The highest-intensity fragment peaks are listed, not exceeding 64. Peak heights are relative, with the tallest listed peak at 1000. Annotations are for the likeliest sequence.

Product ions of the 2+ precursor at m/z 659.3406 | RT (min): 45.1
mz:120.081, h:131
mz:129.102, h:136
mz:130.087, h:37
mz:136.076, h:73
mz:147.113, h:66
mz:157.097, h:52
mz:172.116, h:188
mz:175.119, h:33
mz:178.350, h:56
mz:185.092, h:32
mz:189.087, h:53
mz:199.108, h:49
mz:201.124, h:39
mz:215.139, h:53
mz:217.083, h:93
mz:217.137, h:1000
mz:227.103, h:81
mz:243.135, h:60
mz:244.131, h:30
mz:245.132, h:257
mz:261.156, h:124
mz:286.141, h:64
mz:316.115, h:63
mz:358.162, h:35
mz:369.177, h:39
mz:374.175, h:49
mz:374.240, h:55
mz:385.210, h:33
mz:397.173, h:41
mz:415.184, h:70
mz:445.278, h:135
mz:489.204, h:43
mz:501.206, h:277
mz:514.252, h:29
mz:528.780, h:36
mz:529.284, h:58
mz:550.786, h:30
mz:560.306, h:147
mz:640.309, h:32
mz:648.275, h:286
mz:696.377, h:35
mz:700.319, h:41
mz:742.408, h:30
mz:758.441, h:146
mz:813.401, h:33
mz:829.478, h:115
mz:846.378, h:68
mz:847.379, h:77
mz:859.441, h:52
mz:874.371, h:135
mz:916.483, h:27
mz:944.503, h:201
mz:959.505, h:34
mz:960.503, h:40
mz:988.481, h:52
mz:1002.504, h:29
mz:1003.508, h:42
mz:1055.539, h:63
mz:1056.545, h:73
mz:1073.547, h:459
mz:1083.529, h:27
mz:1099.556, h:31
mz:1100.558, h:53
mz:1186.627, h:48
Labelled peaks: 147.113 (y1 +K), 261.156 (y2 +N), 374.240 (y3 +L), 445.278 (y4 +A), 560.306 (y5 +D), 758.441 (y7 +VV), 829.478 (y8 +A), 944.503 (y9 +D), 1073.547 (y10 +E), 1186.627 (y11 +I), 245.132 (b2 +MI), 374.175 (b3 +E), 489.204 (b4 +D), 129.102 (y1-H2O), 130.087 (y1-NH3), 244.131 (y2-NH3), 1055.539 (y10-H2O), 217.137 (a2), 215.139 (int. IE-CO), 243.135 (int. IE), 286.141 (int. DAV), 316.115 (int. EDA), 358.162 (int. IED), 385.210 (int. DAVV), 415.184 (int. EDAV), 1056.545 (y10-H2O iso1)
Candidate peptides: {"MIEDAVVDALNK": "very high"}
Mods: none
Elemental formula: C56H96N14O20S
Theoretical neutral mass: 1316.6646 Da
Matched intensity: 59%
Cleavages seen: 10 of 11
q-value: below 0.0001
Precursor neutral mass: 1316.667 Da

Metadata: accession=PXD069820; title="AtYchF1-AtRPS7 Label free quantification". The sample derives from Arabidopsis thaliana. Sample details: material: whole seedlings; time: 11 days old. Enzymatic digestion was performed using trypsin. Recorded with HCD fragmentation (instrument: Orbitrap Fusion Lumos).